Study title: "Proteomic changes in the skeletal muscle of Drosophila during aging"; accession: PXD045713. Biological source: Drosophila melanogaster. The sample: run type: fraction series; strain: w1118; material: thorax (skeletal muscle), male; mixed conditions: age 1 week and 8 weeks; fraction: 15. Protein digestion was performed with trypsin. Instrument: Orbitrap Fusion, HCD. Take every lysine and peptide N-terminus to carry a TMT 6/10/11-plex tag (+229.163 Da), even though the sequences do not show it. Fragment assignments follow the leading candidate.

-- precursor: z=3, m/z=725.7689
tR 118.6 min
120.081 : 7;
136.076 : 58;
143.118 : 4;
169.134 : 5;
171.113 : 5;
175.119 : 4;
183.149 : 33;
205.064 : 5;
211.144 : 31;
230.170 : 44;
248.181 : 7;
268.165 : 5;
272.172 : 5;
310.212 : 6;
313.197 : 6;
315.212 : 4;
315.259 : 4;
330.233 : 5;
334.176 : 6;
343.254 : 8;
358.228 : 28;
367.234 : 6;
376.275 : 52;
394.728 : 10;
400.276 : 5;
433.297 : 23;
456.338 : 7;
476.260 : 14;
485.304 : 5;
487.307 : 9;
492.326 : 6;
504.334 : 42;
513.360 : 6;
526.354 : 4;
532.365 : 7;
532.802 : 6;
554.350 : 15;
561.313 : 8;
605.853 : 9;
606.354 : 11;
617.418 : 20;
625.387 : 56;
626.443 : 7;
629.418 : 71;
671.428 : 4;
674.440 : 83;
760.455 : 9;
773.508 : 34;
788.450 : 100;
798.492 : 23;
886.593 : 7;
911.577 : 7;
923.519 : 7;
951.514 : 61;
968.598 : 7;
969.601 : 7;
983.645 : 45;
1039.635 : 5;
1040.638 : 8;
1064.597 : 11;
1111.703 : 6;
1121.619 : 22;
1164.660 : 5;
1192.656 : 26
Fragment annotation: 136.08 is imm(Y) | 143.12 is int. VA-CO | 171.11 is int. VA | 183.15 is int. PL-CO | 211.14 is int. PL | 230.17 is tag ion | 268.17 is int. PVA | 310.21 is int. PLV | 330.23 is a1+ | 334.18 is int. VAY | 358.23 is b1+ | 367.23 is int. PLVG | 376.28 is y1+ | 487.31 is y2-NH3+ | 492.33 is y7++ | 504.33 is y2+ | 526.35 is a3+ | 554.35 is b3+ | 617.42 is y3+ | 625.39 is b4+ | 674.44 is y4+ | 760.46 is a5+ | 773.51 is y5+ | 788.45 is b5+ | 886.59 is y6+ | 923.52 is a6+ | 951.51 is b6+ | 983.65 is y7+ | 1064.60 is b7+ | 1111.70 is y9+ | 1121.62 is b8+ | 1164.66 is a9+ | 1192.66 is b9+
Top hit: QPVAYYLGAPLVGLQK [0.99]
Precursor mass error: -0.9 ppm; Explained intensity: 74%; Cleavages seen: 14 of 15; Protein match: GH12831p (CG17837, Q9I7I3); Species: Drosophila melanogaster